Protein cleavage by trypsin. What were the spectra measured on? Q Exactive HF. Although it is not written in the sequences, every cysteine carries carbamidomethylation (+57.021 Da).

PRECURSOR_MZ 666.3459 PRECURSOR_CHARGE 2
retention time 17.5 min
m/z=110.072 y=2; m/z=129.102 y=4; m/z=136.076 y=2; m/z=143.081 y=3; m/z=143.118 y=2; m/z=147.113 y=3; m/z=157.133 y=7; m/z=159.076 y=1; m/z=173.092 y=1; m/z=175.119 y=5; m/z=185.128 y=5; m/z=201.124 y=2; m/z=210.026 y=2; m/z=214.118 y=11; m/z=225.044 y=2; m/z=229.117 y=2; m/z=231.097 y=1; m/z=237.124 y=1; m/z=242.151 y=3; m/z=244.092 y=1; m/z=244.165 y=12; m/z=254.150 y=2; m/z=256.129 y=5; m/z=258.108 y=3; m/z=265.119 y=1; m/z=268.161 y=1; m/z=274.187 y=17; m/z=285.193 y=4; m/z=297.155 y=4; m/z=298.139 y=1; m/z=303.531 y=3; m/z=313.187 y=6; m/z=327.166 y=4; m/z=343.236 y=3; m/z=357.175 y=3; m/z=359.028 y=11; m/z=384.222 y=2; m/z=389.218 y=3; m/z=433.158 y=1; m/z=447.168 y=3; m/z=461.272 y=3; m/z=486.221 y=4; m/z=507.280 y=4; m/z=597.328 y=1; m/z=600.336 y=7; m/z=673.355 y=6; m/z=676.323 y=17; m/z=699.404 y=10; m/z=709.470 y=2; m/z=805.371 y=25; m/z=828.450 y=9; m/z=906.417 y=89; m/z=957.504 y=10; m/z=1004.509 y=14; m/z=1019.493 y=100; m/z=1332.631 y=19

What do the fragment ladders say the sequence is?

The precursor ion at m/z 666.3459 carries charge 2+, so its neutral mass is 1330.677 Da.

y series | from C-terminus | start H2O + H+ (19.018):
y1 175.119: +156.101 = R
y2 274.187: +99.068 = V
y3 389.218: +115.031 = D
y ion 676.323: +287.105 = a gap of unknown composition
y ion 805.371: +129.048 = E
y ion 906.417: +101.046 = T
y ion 1019.493: +113.076 = L/I
Subtracting the last y ion from MH+: 312.19 = maybe R + R

b ladder, starting at 1.007 for a proton, read from the N-terminus:
b2 143.081: +142.074 = maybe A + A
b3 214.118: +71.037 = A
b4 313.187: +99.069 = V

The steps fix [gap 142.074]AVLTE[gap 287.105]DVR, where a mass stands for residues that they leave open. I and L are not distinguished.

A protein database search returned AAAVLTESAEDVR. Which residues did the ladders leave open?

The gap of 142.074 is AA, calculated 142.074.
The gap of 287.105 is SAE, calculated 287.112.
Total: 1330.673 Da calculated, 1330.677 Da from the precursor.

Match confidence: 99%
Peak labels:
| m/z | ion |
|---|---|
| 143.081 | b(2) |
| 159.076 | int. SA |
| 175.119 | y(1) |
| 214.118 | b(3) |
| 231.097 | int. TE |
| 242.151 | int. AAV |
| 274.187 | y(2) |
| 285.193 | a(4) |
| 313.187 | b(4) |
| 389.218 | y(3) |
| 676.323 | y(6) |
| 805.371 | y(7) |
| 906.417 | y(8) |
| 1019.493 | y(9) |
Looks chimeric with: ALSTEEVEQVPK [z=2] - y(1) 147.113, b(2) 185.128, y(2) 244.165, y(3) 343.236, y(5) 600.336, y(6) 699.404, y(7) 828.450